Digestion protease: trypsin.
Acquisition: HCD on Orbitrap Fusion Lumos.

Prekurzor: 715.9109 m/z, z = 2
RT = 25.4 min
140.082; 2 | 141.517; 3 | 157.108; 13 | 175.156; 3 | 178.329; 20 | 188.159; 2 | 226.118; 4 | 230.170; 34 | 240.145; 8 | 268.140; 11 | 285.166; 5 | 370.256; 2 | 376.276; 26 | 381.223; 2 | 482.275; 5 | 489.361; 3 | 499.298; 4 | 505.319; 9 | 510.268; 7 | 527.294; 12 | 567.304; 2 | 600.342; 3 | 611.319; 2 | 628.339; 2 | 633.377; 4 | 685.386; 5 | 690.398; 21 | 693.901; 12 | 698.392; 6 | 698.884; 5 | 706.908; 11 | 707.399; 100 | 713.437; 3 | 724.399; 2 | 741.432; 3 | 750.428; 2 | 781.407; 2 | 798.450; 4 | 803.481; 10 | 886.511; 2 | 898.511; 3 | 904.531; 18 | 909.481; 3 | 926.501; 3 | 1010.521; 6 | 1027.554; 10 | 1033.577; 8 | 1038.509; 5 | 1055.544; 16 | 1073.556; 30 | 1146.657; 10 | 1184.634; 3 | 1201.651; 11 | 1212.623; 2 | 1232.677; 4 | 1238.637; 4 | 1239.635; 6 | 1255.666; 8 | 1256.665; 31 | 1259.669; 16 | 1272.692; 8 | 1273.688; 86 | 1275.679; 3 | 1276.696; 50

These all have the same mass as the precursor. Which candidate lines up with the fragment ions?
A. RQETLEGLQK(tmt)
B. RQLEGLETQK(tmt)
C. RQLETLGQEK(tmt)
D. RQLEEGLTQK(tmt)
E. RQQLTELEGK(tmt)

Candidate C. How many b and y ions match? 6 for A, 7 for B, 15 for C, 7 for D and 4 for E.

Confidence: 99%
What each peak is:
- 230.170: intact tag
- 268.140: b2-NH3
- 285.166: b2
- 370.256: a3
- 376.276: y1
- 381.223: b3-NH3
- 499.298: a4
- 505.319: y2
- 510.268: b4-NH3
- 527.294: b4
- 611.319: b5-NH3
- 628.339: b5
- 633.377: y3
- 690.398: y4
- 706.908: precursor-H2O++
- 707.399: precursor-NH3++
- 724.399: b6-NH3
- 741.432: b6
- 798.450: b7
- 803.481: y5
- 886.511: y6-H2O
- 898.511: a8
- 904.531: y6
- 909.481: b8-NH3
- 926.501: b8
- 1027.554: a9
- 1033.577: y7
- 1038.509: b9-NH3
- 1055.544: b9
- 1146.657: y8